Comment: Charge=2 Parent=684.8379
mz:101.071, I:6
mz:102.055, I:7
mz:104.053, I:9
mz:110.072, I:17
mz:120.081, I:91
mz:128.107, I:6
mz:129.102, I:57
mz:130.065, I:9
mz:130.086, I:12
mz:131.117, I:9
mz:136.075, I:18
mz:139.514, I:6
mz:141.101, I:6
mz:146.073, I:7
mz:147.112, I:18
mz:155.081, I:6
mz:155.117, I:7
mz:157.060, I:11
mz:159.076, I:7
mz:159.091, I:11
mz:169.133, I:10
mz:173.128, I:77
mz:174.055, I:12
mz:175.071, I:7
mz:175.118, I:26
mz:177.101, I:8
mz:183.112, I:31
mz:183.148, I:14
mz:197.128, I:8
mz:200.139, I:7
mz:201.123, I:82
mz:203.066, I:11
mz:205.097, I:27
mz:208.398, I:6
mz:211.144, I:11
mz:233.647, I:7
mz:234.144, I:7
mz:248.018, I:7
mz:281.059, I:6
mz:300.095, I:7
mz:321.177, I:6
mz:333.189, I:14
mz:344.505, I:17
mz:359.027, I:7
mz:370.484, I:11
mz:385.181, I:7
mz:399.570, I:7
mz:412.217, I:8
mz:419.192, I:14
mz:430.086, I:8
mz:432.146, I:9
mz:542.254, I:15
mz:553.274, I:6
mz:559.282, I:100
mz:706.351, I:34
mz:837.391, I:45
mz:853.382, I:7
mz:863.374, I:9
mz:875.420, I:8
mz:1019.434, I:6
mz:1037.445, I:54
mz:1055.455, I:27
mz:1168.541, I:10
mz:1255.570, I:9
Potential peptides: {"ISIW(diox)MFPEGTR": 0.90}
Mods: dioxidation on W4
Theoretical neutral mass: 1367.6544 Da
Precursor mass error: +5.0 ppm
Bond coverage: 8 of 10
Source protein: 1-acyl-sn-glycerol-3-phosphate acyltransferase (plsC, P26647)
Residues: 140-150
Neutral mass: 1367.661 Da
Order not fixed by the main ion series: P7-E8, G9-T10
Assigned peaks:
ion	m/z
Imm-E	102.055
Imm-M	104.053
Imm-F	120.081
int GT	159.076
Imm-W	159.091
a2	173.128
y1	175.118
b2-H2O	183.112
b2	201.123
y3	333.189
y7²⁺	419.192
y5-NH3	542.254
y5	559.282
y6	706.351
y7	837.391
y8-H2O	1037.445
y8	1055.455
y9	1168.541
y10	1255.570

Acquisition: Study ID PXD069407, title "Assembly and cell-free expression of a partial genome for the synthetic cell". A multicistronic plasmid carrying several genes relevant to a synthetic cell, forming a partial minimal genome, was expressed in the recombinant PURE cell-free system. Sample details: material: cell-free expression reaction (PURE system); time: 16 h at 37 °C; extract: tryptic digest. The peptides come from proteins digested with trypsin. Instrument used: Q Exactive.